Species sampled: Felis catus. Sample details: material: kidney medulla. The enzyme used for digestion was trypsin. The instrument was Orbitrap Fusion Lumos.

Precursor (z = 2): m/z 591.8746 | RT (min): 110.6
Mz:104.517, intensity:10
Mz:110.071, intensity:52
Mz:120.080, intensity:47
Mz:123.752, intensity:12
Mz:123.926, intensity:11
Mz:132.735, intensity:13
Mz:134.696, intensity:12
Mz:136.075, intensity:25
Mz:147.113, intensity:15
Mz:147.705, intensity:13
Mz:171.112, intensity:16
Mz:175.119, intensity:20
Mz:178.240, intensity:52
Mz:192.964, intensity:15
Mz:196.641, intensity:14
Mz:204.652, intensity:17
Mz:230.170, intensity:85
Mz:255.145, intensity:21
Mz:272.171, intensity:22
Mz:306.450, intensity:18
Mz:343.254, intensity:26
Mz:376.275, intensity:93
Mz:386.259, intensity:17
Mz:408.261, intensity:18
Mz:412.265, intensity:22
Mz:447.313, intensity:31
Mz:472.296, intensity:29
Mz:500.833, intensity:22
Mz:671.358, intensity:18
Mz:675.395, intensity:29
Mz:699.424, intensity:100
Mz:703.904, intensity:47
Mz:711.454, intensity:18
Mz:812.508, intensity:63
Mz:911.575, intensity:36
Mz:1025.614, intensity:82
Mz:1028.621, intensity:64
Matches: {"(+229.16)-LELNIVPR": "99%"}
Chemical formula: C51[13C]4H96N13[15N]O14 | Monoisotopic mass: 1181.7335 Da | Mass error: +1.0 ppm | Share of listed intensity explained: 35% | Cleavages seen: 6 of 7 | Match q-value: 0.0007 | Order taken from the database: L3-N4
Annotated peaks: 175.119 y1 +R; 272.171 y2 +P; 711.454 y6; 343.254 b1 +(+229.16)-L; 472.296 b2 +E; 699.424 b4 +LN; 812.508 b5 +I; 911.575 b6 +V; 255.145 y2-17; 230.170 tag ion